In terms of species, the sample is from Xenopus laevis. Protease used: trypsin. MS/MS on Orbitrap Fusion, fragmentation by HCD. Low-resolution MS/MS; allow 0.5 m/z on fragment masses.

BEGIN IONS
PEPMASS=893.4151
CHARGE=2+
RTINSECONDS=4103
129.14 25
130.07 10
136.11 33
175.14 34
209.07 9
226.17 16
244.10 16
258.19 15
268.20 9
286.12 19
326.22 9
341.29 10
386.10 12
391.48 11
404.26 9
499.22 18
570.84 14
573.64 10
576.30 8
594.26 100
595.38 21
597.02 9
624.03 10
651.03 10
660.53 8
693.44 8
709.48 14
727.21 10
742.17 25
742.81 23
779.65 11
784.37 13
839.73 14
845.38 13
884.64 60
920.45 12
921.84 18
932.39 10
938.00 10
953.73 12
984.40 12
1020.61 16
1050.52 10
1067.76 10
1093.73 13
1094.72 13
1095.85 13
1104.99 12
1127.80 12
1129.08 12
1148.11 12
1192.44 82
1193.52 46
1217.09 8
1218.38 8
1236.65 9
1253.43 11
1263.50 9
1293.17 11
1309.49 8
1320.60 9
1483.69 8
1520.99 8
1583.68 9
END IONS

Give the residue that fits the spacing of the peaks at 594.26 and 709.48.
Peak-to-peak difference 115.22; matches aspartate (D), residue mass 115.03.

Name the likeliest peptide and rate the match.
[Acetyl]-METIERFQDAGYQR
Match confidence: 99%

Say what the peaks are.
ion	m/z
Imm-Y	136.11
y1	175.14
b3-H2O	386.10
b3	404.26
b4-H2O	499.22
y9++	570.84
y5-H2O	576.30
y5	594.26
y5 isotope	595.38
y6	709.48
b6-H2O	784.37
p-H2O++	884.64
b7-NH3	932.39
y8	984.40
b9	1192.44
b9 isotope	1193.52
b10	1263.50
b11	1320.60
y12 or b12	1483.69

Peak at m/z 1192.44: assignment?
The peak at m/z 1192.44 is assigned to b9, which represents the first 9 residues (METIERFQD), charge 1+.

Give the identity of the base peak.
Peak at m/z 594.26, assigned y5: the last 5 residues (AGYQR), charge 1+.

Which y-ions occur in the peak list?
y1, y5, y6, y8 and y9.